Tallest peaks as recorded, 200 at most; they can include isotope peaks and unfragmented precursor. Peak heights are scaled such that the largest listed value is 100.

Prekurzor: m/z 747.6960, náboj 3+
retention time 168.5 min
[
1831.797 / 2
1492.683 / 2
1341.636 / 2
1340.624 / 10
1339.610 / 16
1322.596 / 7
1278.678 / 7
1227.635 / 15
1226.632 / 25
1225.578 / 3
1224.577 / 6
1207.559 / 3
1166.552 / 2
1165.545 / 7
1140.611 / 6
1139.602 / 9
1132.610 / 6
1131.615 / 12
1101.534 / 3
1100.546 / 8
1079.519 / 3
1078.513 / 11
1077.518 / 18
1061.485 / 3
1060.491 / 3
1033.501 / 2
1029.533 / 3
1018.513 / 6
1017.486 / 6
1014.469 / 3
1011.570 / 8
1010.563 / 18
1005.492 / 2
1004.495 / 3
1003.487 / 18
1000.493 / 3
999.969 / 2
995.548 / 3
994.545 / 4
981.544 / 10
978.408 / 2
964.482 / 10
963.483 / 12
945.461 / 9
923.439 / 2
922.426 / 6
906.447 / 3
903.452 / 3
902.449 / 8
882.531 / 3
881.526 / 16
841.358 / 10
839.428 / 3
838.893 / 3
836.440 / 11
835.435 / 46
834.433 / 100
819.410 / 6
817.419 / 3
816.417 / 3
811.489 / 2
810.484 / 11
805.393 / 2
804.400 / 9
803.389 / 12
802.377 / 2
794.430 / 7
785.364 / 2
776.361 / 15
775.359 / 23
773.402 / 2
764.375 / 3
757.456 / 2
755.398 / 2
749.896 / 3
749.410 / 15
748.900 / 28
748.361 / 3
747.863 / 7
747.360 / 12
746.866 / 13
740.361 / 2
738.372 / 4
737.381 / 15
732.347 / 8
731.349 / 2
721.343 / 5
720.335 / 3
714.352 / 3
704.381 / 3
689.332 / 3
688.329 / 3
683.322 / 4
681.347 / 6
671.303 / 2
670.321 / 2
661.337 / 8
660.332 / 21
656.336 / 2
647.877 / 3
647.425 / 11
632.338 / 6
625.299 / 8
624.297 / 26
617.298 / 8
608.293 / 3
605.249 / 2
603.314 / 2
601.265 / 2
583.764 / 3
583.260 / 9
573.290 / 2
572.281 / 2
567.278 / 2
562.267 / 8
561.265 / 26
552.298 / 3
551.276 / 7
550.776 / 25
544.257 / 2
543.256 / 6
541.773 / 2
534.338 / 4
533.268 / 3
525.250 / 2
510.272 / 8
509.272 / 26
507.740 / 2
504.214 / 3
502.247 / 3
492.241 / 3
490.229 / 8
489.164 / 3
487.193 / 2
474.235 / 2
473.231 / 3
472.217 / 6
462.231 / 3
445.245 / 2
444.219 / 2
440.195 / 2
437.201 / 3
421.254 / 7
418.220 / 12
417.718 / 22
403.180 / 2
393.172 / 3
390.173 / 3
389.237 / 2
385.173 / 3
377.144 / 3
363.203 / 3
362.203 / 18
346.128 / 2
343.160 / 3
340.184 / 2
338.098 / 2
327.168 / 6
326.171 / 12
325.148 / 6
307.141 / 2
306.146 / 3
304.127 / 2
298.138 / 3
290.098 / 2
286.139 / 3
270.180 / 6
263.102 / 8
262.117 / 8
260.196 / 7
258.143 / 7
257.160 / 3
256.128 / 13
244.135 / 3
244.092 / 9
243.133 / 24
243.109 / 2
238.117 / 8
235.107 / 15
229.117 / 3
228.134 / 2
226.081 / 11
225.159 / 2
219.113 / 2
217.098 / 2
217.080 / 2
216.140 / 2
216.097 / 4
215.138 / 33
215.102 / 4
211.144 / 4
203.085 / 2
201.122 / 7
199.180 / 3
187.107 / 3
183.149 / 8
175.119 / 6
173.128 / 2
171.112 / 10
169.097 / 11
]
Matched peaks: 362.20 y3, 509.27 y4, 624.30 y5, 737.38 y6, 834.43 y7, 417.72 y7++, 963.48 y8, 1077.52 y9, 1224.58 y10, 1339.61 y11, 999.97 y18++, 243.13 b2, 340.18 b3, 732.35 b7, 803.39 b8, 902.45 b9, 1017.49 b10, 257.16 y2-H2O, 258.14 y2-NH3, 492.24 y4-NH3, 816.42 y7-H2O, 945.46 y8-H2O, 473.23 y8-H2O++, 1060.49 y9-NH3, 1207.56 y10-NH3, 1322.60 y11-NH3, 1492.68 y13-NH3, 567.28 b6-H2O, 714.35 b7-H2O, 215.14 a2, 238.12 internal PAS-H2O, 256.13 internal PAS, 286.14 internal AVD, 298.14 internal EPA, 306.15 internal SFA, 326.17 internal PLD, 343.16 internal PASS, 377.14 internal DFN, 385.17 internal EPAS, 393.17 internal ASSF, 490.23 internal PASSF, 561.27 internal PASSFA, 688.33 internal PLDFSQ, 216.14 a2 iso1, 244.14 b2 iso1, 363.20 y3 iso1, 418.22 y7++ iso1, 510.27 y4 iso1, 562.27 internal PASSFA iso1, 625.30 y5 iso1, 817.42 y7-H2O iso1, 835.44 y7 iso1, 836.44 y7 iso2, 903.45 b9 iso1, 964.48 y8 iso1, 1078.51 y9 iso1, 1079.52 y9 iso2, 1225.58 y10 iso1, 1340.62 y11 iso1, 1341.64 y11 iso2
Putative peptide: LEPASSFAVDFNEPLDFSQK - 0.99
PTMs: none; Calculated mass: 2240.0637 Da; Error: +1.1 ppm; Species: Homo sapiens

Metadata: organism=Homo sapiens. Recorded for this sample: strain: K562; treatment: none (nuclear proteome); extract: nuclear extract, FASP digest; method: label-free, SAX fractionation; fraction: SAX pH 3. The proteins had been digested by trypsin. Ion dissociation was performed by HCD.